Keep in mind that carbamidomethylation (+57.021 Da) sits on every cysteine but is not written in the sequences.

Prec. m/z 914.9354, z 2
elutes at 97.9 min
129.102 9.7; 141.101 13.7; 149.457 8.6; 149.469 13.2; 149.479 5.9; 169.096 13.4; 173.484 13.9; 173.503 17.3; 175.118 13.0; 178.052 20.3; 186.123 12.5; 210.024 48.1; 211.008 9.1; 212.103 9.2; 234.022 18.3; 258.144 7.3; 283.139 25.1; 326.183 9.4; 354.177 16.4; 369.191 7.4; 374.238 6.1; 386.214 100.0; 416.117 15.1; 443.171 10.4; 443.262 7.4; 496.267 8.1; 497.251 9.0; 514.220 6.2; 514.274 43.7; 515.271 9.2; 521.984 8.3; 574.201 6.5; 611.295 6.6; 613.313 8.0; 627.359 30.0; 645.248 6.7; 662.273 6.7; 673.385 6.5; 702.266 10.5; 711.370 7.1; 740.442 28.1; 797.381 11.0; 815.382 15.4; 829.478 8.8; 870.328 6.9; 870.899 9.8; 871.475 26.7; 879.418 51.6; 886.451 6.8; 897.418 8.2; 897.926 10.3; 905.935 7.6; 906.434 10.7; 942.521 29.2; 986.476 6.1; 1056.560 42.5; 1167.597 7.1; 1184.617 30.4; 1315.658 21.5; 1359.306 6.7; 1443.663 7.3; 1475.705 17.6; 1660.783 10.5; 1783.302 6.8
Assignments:
y1+ +R 175.118
y3+ +PN 386.214
y4+ +Q 514.274
y5+ +L 627.359
y6+ +L 740.442
y7+ +M 871.475
y8+ +A 942.521
y9+ +N 1056.560
y10+ +Q 1184.617
y11+ +M 1315.658
y12+ +C 1475.705
y15+ +GGA 1660.783
y16++ +P 879.418
b2+ +AP 169.096
b4+ +GG 283.139
b5+ +A 354.177
b7+ +CM 645.248
b14+ 1443.663
y3-NH3+ 369.191
y4-NH3+ 497.251
y10-NH3+ 1167.597
y16-NH3++ 870.899
b9-NH3+ 870.328
a2+ 141.101
a5+ 326.183
p-H2O++ 905.935
p-NH3++ 906.434
PN internal 212.103
PGGAC internal 443.171
Match: APGGACMQNAMLLQPNR
How sure: 0.99
Molecular formula: C74H125N25O23S3 | Calculated monoisotopic mass: 1827.8542 Da | Precursor mass error: +1.1 ppm | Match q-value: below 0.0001 | Protein: ADP-ribosylhydrolase ARH1 (Adprh, P54923) | Organism: Mus musculus | Order not shown by the fragments: P15-N16
Likely interfering peptide: SVGKANEELAGVVAEVQK, 2+, precursor 914.49. Ions: y3+ 374.238, b5+ 443.262, y6+ 673.385, y8+ 829.478

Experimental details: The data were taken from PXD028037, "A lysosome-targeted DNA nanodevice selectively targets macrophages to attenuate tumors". Sample species: Mus musculus. The digest was prepared with trypsin. Instrument: Orbitrap Fusion Lumos (fragmentation by HCD).